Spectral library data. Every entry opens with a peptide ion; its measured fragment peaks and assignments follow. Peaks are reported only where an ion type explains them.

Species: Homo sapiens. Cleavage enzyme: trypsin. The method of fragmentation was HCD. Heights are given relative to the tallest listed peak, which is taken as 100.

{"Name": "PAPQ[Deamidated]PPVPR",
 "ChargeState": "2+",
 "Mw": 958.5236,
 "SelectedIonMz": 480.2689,
 "peak_mz": [141.102, 169.097, 199.108, 227.102, 283.176, 395.192, 396.225, 431.740, 468.292, 565.346, 694.390, 791.441, 862.474],
 "I": [22, 26, 7, 23, 59, 7, 100, 10, 3, 67, 5, 47, 2],
 "ann": ["a2", "b2", "int. PQ[Deamidated]-CO", "int. PQ[Deamidated]", "y5(2+)", "b4", "y7(2+)", "y8(2+)", "y4", "y5", "y6", "y7", "y8"]}
Probability correct: 99%

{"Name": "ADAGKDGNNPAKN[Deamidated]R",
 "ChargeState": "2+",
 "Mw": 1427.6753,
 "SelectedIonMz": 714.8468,
 "peak_mz": [175.121, 186.124, 187.072, 257.161, 258.109, 290.146, 372.188, 418.241, 425.216, 443.225, 493.736, 557.784, 558.251, 569.303, 586.296, 586.334, 612.808, 613.301, 621.813, 670.813, 679.325, 700.375, 706.337, 814.418, 843.361, 854.412, 871.439, 968.455, 969.440, 986.466, 1114.568, 1171.581, 1254.578],
 "I": [26, 25, 12, 10, 7, 8, 8, 7, 5, 7, 6, 21, 16, 5, 22, 34, 6, 9, 52, 5, 15, 14, 22, 10, 6, 6, 53, 5, 13, 100, 9, 14, 7],
 "ann": ["y1", "int. GK", "b2", "int. AGK", "b3", "y2", "int. DAGK", "y3", "b5-H2O", "b5", "y9(2+)", "y10(2+)", "b6", "y5-NH3", "y11(2+)", "y5", "y12-H2O(2+)", "y12-NH3(2+)", "y12(2+)", "y13-NH3(2+)", "y13(2+)", "y6", "prec-NH3(2+)", "y7", "b9", "y8-NH3", "y8", "y9-H2O", "y9-NH3", "y9", "y10", "y11", "b13"]}
Probability correct: 99%